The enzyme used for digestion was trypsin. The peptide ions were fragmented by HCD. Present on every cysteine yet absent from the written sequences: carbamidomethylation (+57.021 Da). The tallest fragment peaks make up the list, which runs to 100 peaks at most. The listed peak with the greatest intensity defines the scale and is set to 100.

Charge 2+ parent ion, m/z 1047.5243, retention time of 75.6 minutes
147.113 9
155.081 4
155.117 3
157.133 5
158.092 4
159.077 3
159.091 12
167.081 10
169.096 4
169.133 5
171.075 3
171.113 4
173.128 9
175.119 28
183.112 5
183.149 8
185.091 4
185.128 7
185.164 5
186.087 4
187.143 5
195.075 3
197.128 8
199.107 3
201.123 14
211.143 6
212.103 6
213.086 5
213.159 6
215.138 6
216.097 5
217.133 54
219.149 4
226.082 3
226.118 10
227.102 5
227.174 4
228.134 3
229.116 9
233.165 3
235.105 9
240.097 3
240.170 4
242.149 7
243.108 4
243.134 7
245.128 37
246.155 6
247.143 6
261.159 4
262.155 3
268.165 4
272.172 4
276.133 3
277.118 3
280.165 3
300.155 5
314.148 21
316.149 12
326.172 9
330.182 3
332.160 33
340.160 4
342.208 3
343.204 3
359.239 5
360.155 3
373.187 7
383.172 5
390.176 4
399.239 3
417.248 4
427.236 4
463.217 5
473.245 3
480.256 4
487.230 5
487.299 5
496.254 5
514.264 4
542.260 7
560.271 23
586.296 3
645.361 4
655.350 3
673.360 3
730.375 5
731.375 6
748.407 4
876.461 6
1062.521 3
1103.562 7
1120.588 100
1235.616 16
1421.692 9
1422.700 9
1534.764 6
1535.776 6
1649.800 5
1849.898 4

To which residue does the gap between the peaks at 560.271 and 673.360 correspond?
Peak-to-peak difference 113.089; matches leucine or isoleucine (L/I), residue mass 113.084.

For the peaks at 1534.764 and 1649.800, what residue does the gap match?
Between the peaks lies a gap of 115.036, matching aspartate (D), for which the residue mass is 115.027.

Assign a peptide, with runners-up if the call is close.
* PFSLDLWDPFQNFQLAR [0.99]

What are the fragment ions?
mz,ion
157.133,int. LA-CO
158.092,y1-NH3
159.091,W immonium
173.128,int. SL-CO
175.119,y1
183.112,int. SL-H2O
185.091,int. DP-CO
185.128,int. LA
201.123,int. SL
213.086,int. DP
217.133,a2
229.116,int. LD
235.105,int. FS
242.149,int. QL
243.108,int. QN
245.128,b2
246.155,y2
276.133,int. FQ
314.148,b3-H2O
316.149,int. SLD
332.160,b3
342.208,y3-NH3
359.239,y3
360.155,int. DPF
373.187,int. PFQ
390.176,int. FQN
427.236,b4-H2O
463.217,int. FSLD
487.230,int. PFQN
487.299,y4
542.260,b5-H2O
560.271,b5
645.361,a6
655.350,b6-H2O
673.360,b6
731.375,y6-NH3
748.407,y6
876.461,y7
1103.562,y9-NH3
1120.588,y9
1235.616,y10
1421.692,y11
1422.700,y11+i
1534.764,y12
1535.776,y12+i
1649.800,y13

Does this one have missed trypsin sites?
Zero.

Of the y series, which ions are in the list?
y1, y2, y3, y4, y6, y7, y9, y10, y11, y12 and y13.